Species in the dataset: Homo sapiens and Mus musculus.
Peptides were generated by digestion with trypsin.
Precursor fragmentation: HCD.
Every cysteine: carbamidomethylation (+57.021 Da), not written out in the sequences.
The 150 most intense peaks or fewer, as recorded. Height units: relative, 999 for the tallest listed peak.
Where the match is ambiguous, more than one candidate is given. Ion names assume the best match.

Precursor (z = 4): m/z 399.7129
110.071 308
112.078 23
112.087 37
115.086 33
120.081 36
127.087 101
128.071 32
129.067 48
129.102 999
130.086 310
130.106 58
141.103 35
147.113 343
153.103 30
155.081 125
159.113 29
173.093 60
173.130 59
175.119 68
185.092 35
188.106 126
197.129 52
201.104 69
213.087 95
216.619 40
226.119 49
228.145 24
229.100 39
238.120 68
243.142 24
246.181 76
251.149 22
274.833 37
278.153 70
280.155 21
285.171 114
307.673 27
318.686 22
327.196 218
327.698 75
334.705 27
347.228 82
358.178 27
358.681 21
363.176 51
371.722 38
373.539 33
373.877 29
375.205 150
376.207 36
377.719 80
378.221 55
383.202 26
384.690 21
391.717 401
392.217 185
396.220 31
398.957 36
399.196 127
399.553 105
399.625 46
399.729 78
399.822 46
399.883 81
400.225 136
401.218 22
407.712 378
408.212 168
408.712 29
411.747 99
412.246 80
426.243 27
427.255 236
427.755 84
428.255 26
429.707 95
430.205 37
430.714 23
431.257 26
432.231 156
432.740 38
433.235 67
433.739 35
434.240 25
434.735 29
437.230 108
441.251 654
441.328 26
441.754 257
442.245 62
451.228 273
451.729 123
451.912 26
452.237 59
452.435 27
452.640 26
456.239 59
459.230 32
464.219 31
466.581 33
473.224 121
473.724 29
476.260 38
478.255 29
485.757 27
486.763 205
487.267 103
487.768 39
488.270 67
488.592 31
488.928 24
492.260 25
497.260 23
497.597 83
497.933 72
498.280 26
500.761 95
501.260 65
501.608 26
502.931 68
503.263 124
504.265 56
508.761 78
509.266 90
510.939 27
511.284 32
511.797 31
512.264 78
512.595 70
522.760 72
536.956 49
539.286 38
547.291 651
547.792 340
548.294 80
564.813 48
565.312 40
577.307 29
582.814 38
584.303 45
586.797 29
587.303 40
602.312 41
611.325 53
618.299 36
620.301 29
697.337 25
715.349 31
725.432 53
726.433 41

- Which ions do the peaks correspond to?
  147.11: y1, 278.15: y2, 375.21: y3, 188.11: y3^2, 432.23: y4, 216.62: y4^2, 503.26: y5, 618.30: y6, 715.35: y7, 358.18: y7^2, 407.71: y8^2, 327.20: b5^2, 391.72: b6^2, 441.25: b7^2, 547.29: b9^2, 582.81: b10^2, 611.33: b11^2, 129.10: y1-18, 130.09: y1-17, 697.34: y7-18, 318.69: b5-17^2, 383.20: b6-17^2, 432.74: b7-17^2, 602.31: b11-18^2, 127.09: GP-28 internal, 129.07: AG internal, 155.08: GP internal, 185.09: PD-28 internal, 197.13: VP internal, 201.10: PM-28 internal, 213.09: PD internal, 226.12: AGP internal, 229.10: PM internal, 112.09: imm(R-17), 130.11: y1-18 13C, 327.70: b5^2 13C, 358.68: y7^2 13C, 376.21: y3 13C, 392.22: b6^2 13C, 408.21: y8^2 13C, 408.71: y8^2 13C2, 433.24: y4 13C, 434.24: y4 13C2, 441.75: b7^2 13C, 504.27: y5 13C, 547.79: b9^2 13C, 548.29: b9^2 13C2

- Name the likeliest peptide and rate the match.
  RKRPDEVPDAGPMK - confident

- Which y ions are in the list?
  y1, y2, y3, y4, y5, y6, y7 and y8.

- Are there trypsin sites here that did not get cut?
  2, after R1 and K2.

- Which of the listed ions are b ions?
  b5, b6, b7, b9, b10 and b11.